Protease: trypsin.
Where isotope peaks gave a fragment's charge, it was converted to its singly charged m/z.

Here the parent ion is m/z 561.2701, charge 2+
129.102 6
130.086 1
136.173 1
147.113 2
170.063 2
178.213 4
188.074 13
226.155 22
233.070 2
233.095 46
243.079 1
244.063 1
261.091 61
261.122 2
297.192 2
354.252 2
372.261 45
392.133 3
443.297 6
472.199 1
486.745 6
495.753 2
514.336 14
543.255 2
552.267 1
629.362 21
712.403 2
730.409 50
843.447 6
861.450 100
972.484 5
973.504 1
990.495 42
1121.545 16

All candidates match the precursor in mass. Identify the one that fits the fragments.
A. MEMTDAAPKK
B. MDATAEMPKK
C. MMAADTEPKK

Best fit: A
The matched b and y ions number 11 for A, 4 for B and 4 for C.

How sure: very high, 99%
Fragment ions:
* 129.102 = y1-H2O+
* 130.086 = y1-NH3+
* 147.113 = y1+
* 226.155 = internal PK
* 233.095 = a2+
* 243.079 = b2-H2O+
* 261.091 = b2+
* 297.192 = internal APK
* 354.252 = y3-H2O+
* 372.261 = y3+
* 392.133 = b3+
* 443.297 = y4+
* 486.745 = y9-H2O++
* 495.753 = y9++
* 514.336 = y5+
* 552.267 = prec-H2O++
* 629.362 = y6+
* 712.403 = y7-H2O+
* 730.409 = y7+
* 843.447 = y8-H2O+
* 861.450 = y8+
* 972.484 = y9-H2O+
* 990.495 = y9+